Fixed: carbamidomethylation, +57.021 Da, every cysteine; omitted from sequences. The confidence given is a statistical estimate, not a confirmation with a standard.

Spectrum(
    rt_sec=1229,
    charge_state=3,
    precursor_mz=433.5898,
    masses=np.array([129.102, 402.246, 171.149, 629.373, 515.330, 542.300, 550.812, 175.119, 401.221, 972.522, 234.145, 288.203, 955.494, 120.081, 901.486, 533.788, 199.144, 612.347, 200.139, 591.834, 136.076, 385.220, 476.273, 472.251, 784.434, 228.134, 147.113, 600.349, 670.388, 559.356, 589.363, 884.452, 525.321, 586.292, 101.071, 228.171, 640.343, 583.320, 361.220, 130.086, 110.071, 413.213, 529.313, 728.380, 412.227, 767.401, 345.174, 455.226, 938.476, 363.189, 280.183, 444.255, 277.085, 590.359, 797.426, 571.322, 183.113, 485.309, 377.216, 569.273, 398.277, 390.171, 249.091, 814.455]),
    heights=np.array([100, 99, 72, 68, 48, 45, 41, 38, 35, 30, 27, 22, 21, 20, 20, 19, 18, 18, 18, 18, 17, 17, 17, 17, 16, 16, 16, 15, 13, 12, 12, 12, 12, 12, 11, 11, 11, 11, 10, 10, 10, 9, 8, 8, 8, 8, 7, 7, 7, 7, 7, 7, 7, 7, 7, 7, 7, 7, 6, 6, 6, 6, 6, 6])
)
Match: VVKASGQNLNLR
Confidence in the match: 99%
Calculated monoisotopic mass: 1297.7466 Da
Precursor mass error: +0.7 ppm
Matched intensity: 60%
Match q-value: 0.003
Measured neutral mass: 1297.748 Da
Specificity: one end was not made by the enzyme
Order not fixed by the main ion series: G6-Q7
Fragment assignments:
  402.246 y3
  171.149 a2
  629.373 y5
  515.330 y4
  542.300 y10-NH3²⁺
  550.812 y10²⁺
  175.119 y1
  972.522 y9
  288.203 y2
  955.494 y9-NH3
  901.486 y8
  199.144 b2
  612.347 y5-NH3
  200.139 KA internal
  591.834 y11-NH3²⁺
  385.220 y3-NH3
  784.434 b8
  228.134 NL internal
  600.349 y11²⁺
  670.388 b7
  884.452 y8-NH3
  101.071 immonium Q
  228.171 VK internal
  413.213 GQNL internal
  767.401 b8-NH3
  797.426 y7-NH3
  485.309 b5
  398.277 b4
  814.455 y7

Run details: Sample details: run type: standard; material: synthetic tryptic peptide pool. Mass spectrometer: Orbitrap Fusion ETD. Fragmentation method: HCD. Origin: chemical peptide synthesis.